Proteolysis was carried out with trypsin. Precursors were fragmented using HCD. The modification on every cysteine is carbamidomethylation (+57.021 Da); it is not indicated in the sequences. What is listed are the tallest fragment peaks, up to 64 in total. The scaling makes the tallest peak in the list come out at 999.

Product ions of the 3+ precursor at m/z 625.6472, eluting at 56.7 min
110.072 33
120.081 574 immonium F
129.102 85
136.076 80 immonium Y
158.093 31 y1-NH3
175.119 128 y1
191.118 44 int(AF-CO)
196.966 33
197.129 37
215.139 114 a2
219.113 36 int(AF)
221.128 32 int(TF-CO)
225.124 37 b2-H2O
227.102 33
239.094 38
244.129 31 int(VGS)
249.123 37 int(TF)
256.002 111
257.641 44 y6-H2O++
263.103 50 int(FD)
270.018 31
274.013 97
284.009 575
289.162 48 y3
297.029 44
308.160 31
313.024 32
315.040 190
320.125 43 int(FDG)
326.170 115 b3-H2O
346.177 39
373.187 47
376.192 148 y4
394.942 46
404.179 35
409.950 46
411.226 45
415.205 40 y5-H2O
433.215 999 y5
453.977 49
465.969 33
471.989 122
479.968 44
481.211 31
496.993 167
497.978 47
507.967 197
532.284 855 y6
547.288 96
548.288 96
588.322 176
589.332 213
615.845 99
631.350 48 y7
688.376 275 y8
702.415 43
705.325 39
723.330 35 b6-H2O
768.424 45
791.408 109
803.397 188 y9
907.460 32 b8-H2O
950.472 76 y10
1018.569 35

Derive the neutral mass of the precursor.
The m/z less the proton mass (1.00728), all multiplied by 3, is 1873.920 Da.

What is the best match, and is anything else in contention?
1. ELTFSYIAFDGVVGSGGR (0.99)

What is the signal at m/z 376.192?
m/z 376.192: y4, the last 4 residues (SGGR), charge 1+.